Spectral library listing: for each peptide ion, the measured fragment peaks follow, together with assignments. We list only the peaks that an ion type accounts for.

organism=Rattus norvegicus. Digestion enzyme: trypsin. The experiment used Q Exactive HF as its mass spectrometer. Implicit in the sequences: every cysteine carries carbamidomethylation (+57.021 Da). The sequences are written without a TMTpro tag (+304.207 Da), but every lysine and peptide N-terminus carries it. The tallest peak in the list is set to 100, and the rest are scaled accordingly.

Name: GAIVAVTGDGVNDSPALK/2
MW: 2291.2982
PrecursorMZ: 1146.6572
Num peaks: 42
305.215 14 intact tag
362.236 17 b1
405.278 9 a2
433.273 49 b2
451.320 76 y1
518.362 15 a3
546.357 77 b3
564.404 32 y2
617.431 8 y3-H2O
635.443 4 y3
645.426 93 b4
688.468 3 a5
716.463 100 b5
732.495 99 y4
787.536 7 a6
815.531 81 b6
819.526 83 y5
916.581 31 b7
934.554 15 y6
973.599 6 b8
1031.573 6 y7-NH3
1048.597 31 y7
1088.628 43 b9
1204.687 43 y9
1216.722 6 a11
1244.722 22 b11
1319.720 8 y10
1358.755 10 b12
1376.736 27 y11
1473.788 35 b13
1477.784 37 y12
1532.832 4 a14
1542.807 7 b14-H2O
1558.834 3 y13-H2O
1560.821 19 b14
1576.851 14 y13
1629.882 4 y14-H2O
1647.887 21 y14
1728.917 11 b16
1746.958 12 y15
1841.994 8 b17
1860.038 4 y16
Chance of being right: 99%